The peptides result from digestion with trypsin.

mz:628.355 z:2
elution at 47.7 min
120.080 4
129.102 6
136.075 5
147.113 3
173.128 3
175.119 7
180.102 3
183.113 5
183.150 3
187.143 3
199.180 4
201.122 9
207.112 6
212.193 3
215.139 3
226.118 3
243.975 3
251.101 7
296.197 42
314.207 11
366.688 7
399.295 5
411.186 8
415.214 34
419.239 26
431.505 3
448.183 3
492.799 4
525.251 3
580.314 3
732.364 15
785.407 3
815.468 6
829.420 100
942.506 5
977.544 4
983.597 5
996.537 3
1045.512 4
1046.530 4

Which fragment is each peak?
m/z 829.420: y7
m/z 296.197: b3-18
m/z 415.214: y7^2
m/z 419.239: y3
m/z 732.364: y6
m/z 314.207: b3
m/z 201.122: b2
m/z 411.186: internal PPTD
m/z 366.688: y6^2
m/z 175.119: y1
m/z 183.113: b2-18
m/z 942.506: y8
m/z 120.080: F immonium
m/z 173.128: a2

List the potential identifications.
LSLLPPTDPFR
Confidence: secure, 99%